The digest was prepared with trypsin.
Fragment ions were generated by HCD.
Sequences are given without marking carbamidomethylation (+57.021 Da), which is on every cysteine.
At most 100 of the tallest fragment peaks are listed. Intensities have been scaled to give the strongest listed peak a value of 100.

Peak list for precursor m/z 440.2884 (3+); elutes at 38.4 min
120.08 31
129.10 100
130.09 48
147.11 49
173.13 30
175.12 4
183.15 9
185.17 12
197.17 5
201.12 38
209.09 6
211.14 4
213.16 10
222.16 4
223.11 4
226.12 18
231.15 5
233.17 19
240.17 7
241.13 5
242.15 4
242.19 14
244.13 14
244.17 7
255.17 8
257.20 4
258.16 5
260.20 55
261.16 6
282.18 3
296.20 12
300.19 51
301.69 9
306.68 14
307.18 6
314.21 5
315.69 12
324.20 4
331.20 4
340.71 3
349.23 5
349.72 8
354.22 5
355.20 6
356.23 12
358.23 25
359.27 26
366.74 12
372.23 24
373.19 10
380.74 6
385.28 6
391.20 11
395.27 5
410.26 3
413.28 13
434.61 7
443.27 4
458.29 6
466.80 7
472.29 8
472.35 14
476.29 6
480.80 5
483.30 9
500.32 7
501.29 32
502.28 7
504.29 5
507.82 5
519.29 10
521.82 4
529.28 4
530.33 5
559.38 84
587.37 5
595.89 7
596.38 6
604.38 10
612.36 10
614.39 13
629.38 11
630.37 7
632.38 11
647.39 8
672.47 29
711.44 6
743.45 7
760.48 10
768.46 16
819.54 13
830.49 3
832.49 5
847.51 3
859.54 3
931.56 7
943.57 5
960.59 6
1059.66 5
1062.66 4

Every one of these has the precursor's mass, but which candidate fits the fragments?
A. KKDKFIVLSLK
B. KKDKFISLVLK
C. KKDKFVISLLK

Answer B: KKDKFISLVLK. Match counts for b and y ions: 18 for A, 22 for B and 15 for C.

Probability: 99%
Assignments: 147.11 y1; 260.20 y2; 359.27 y3; 472.35 y4; 559.38 y5; 672.47 y6; 819.54 y7; 1062.66 y9; 595.89 y10++; 257.20 b2; 129.10 b2++; 372.23 b3; 500.32 b4; 647.39 b5; 324.20 b5++; 760.48 b6; 380.74 b6++; 847.51 b7; 960.59 b8; 480.80 b8++; 1059.66 b9; 530.33 b9++; 130.09 y1-NH3; 242.19 y2-H2O; 587.37 y10-NH3++; 240.17 b2-NH3; 354.22 b3-H2O; 355.20 b3-NH3; 483.30 b4-NH3; 242.15 b4-NH3++; 629.38 b5-H2O; 630.37 b5-NH3; 315.69 b5-NH3++; 743.45 b6-NH3; 830.49 b7-NH3; 943.57 b8-NH3; 472.29 b8-NH3++; 521.82 b9-NH3++; 434.61 precursor-NH3+++; 173.13 internal-IS-CO; 185.17 internal-LV-CO; 201.12 internal-IS; 213.16 internal-LV; 233.17 internal-FI-CO; 244.13 internal-KD; 261.16 internal-FI; 282.18 internal-SLV-H2O; 296.20 internal-ISL-H2O; 300.19 internal-SLV; 314.21 internal-ISL; 391.20 internal-DKF; 413.28 internal-ISLV; 476.29 internal-KFIS; 504.29 internal-DKFI; 519.29 internal-KDKF; 120.08 immonium F